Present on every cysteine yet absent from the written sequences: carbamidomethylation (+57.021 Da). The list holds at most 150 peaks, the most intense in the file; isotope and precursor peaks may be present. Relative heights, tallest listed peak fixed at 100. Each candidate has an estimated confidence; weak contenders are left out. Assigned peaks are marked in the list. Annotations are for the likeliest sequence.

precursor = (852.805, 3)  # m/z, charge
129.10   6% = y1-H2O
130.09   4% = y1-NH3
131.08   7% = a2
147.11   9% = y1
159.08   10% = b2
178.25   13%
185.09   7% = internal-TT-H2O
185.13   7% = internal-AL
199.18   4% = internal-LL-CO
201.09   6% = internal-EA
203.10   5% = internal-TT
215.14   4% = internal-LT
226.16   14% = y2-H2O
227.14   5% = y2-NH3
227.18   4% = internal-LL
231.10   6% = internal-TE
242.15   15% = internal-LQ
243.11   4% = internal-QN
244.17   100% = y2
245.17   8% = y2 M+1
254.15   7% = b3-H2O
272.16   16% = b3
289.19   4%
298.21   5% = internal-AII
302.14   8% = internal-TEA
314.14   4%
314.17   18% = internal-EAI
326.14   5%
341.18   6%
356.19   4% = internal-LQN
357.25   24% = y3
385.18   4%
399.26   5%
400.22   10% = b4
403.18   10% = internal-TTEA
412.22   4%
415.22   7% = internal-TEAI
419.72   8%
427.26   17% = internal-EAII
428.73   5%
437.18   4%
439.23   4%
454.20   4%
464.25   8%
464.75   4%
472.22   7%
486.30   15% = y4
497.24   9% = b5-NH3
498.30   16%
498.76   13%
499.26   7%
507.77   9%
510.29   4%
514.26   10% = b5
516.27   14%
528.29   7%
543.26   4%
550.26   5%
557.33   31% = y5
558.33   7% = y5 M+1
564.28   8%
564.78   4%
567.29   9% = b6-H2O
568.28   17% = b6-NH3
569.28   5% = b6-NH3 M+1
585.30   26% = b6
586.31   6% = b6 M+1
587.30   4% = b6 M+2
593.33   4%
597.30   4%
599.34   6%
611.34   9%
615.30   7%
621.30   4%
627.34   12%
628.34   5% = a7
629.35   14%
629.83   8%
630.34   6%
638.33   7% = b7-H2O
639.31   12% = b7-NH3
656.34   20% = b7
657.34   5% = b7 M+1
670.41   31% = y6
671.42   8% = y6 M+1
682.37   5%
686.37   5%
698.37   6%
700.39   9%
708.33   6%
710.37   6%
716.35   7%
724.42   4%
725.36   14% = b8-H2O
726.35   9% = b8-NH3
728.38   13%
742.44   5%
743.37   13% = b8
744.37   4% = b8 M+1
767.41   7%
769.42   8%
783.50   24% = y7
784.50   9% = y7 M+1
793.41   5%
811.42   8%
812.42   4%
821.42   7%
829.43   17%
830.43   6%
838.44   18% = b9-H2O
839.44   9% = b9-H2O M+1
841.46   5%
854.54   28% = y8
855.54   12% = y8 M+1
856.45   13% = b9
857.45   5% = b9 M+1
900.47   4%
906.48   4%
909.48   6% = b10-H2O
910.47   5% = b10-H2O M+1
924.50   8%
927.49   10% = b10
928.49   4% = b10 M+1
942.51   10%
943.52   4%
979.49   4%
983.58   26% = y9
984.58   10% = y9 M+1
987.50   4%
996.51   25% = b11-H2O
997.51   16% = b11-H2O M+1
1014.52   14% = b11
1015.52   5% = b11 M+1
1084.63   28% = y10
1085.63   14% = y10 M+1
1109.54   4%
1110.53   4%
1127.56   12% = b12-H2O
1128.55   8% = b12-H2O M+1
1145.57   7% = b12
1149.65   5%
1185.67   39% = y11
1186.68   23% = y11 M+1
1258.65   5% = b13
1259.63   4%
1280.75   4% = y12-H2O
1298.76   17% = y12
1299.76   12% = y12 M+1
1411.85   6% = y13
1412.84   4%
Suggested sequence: SALQNAASIASMLLTTEAIIAEIPK
Confidence in the match: confident
Could also be: none close
Modified residues: none; Formula: C112H194N28O37S; Calculated monoisotopic mass: 2555.3880 Da; Share of listed intensity explained: 70%; Observed mass: 2555.393 Da; Order taken from the database: S1-A2

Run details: Sample species: Moorella thermoacetica ATCC 39073. Conditions of this sample: strain: ATCC 39073. Cleavage enzyme: trypsin. MS instrument: Orbitrap Fusion Lumos | fragmentation: HCD.